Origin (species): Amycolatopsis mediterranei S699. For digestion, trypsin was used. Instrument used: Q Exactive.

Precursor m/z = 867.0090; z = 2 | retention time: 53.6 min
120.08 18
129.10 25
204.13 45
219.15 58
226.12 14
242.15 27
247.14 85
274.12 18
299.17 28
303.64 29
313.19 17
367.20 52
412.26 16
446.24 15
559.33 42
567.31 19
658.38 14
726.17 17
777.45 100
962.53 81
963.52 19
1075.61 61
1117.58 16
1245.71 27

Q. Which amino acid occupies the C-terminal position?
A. K = lysine.

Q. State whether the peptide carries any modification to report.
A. No modifications to list.

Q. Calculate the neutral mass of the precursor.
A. 1732.003 Da, found by subtracting 1.00728 from the m/z and multiplying the difference by 2.

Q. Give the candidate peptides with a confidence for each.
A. FVIQAVLGQPLTVYGK (confidence 0.90)

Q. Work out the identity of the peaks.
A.
m/z 120.08: F immonium
m/z 129.10: y1-H2O
m/z 204.13: y2
m/z 219.15: a2
m/z 226.12: QP internal
m/z 242.15: IQ internal
m/z 247.14: b2
m/z 299.17: QAV internal
m/z 313.19: IQA internal
m/z 367.20: y3
m/z 412.26: VIQA internal
m/z 559.33: b5
m/z 567.31: y5
m/z 658.38: b6
m/z 777.45: y7
m/z 962.53: y9
m/z 1075.61: y10
m/z 1245.71: y12

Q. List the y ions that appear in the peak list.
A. y2, y3, y5, y7, y9, y10 and y12.

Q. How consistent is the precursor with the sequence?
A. The mass error is +6.4 ppm, as the calculated m/z is 867.0034.